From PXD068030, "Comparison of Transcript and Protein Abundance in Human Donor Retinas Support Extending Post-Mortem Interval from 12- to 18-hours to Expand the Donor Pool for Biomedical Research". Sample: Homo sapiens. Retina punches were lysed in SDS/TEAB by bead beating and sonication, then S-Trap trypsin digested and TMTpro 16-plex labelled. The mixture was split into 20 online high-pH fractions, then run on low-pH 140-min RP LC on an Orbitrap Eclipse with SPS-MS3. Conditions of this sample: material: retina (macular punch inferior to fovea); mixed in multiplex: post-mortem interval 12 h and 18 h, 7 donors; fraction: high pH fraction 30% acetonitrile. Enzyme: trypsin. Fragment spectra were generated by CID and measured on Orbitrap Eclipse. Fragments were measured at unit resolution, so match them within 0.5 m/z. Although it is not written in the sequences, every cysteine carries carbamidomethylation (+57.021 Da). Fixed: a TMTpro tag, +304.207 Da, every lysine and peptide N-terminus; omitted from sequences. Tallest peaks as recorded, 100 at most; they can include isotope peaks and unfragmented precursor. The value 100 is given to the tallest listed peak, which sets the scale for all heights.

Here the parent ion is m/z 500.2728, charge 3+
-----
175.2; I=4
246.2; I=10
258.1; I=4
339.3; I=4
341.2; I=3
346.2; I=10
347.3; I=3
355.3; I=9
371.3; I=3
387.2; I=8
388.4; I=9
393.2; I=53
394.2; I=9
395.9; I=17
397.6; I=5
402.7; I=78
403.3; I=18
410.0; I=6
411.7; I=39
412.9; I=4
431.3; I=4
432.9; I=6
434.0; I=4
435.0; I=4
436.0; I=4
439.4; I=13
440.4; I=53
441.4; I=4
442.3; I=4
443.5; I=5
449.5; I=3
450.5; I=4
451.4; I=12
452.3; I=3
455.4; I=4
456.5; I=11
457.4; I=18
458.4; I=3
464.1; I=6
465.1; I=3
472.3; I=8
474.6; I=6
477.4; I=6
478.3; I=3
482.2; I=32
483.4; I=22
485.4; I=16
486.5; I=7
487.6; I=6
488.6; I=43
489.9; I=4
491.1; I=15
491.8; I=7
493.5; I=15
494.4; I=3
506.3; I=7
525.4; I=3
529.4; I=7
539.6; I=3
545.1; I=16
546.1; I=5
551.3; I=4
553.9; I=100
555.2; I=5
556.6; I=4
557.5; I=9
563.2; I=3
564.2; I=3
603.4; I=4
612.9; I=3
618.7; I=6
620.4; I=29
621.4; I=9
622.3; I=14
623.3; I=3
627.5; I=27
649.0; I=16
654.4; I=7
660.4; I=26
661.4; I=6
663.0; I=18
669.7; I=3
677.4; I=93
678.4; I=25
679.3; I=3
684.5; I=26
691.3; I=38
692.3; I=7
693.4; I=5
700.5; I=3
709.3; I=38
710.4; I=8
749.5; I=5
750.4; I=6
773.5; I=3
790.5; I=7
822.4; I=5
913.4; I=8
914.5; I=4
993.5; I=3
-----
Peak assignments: 553.9 [b8++], 677.4 [y6], 402.7 [b5-H2O++], 393.2 [y3], 440.4 [b6++], 411.7 [b5++], 709.3 [b4], 691.3 [b4-H2O], 620.4 [y5], 627.5 [b9++], 660.4 [y6-NH3], 678.4 [y6 isotope], 663.0 [b10++], 395.9 [y7++], 545.1 [b8-H2O++], 622.3 [b3], 439.4 [y8++], 246.2 [y2], 394.2 [y3 isotope], 621.4 [y5 isotope], 710.4 [b4 isotope], 506.3 [y4], 692.3 [b4-H2O isotope], 790.5 [y7], 661.4 [y6-NH3 isotope], 822.4 [b5], 175.2 [y1], 551.3 [b2], 993.5 [b7], 623.3 [b3 isotope]
Candidate: MDASLGNLFAR
Match confidence: very strong, 99%
Chemical formula: C59[13C]7H108N16[15N]2O19S | Theoretical neutral mass: 1497.7934 Da | Cleavages seen: 9 of 10 | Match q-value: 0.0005 | Protein: Protein FAM3C (FAM3C, Q92520) | Position in protein: 31-41 | Measured neutral mass: 1497.797 Da | Order taken from the database: M1-D2